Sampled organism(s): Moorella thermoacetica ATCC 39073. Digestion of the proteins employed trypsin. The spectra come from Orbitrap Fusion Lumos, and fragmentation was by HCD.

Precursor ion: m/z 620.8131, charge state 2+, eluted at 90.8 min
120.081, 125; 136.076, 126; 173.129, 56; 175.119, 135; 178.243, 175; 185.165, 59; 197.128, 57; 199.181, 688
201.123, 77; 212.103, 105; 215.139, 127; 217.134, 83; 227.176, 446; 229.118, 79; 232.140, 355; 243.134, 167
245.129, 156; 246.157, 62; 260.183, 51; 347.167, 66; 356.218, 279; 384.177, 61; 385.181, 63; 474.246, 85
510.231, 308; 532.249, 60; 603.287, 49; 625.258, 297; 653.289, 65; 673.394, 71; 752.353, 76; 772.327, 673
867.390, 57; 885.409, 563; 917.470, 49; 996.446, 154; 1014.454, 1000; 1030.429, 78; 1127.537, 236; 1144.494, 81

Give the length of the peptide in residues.
Residues: 10.

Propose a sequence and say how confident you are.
{"ILELFDYDGR": "99%"}

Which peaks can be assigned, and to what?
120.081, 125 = imm F; 136.076, 126 = imm Y; 173.129, 56 = ?; 175.119, 135 = y1+; 178.243, 175 = ?; 185.165, 59 = ?; 197.128, 57 = ?; 199.181, 688 = a2+
201.123, 77 = ?; 212.103, 105 = ?; 215.139, 127 = int. LE-CO; 217.134, 83 = ?; 227.176, 446 = b2+; 229.118, 79 = ?; 232.140, 355 = y2+; 243.134, 167 = int. LE
245.129, 156 = ?; 246.157, 62 = ?; 260.183, 51 = ?; 347.167, 66 = y3+; 356.218, 279 = b3+; 384.177, 61 = ?; 385.181, 63 = ?; 474.246, 85 = ?
510.231, 308 = y4+; 532.249, 60 = ?; 603.287, 49 = ?; 625.258, 297 = y5+; 653.289, 65 = ?; 673.394, 71 = ?; 752.353, 76 = ?; 772.327, 673 = y6+
867.390, 57 = ?; 885.409, 563 = y7+; 917.470, 49 = ?; 996.446, 154 = y8-H2O+; 1014.454, 1000 = y8+; 1030.429, 78 = ?; 1127.537, 236 = y9+; 1144.494, 81 = ?

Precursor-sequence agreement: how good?
The m/z calculates to 620.8141, so the error is -1.5 ppm.

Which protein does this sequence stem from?
DNA-directed RNA polymerase subunit beta (rpoB, Q2RFN9), residues 205 to 214 (not unique: other genes encoding it, 1).

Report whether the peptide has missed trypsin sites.
Missed sites: 0.

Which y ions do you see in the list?
y1, y2, y3, y4, y5, y6, y7, y8 and y9.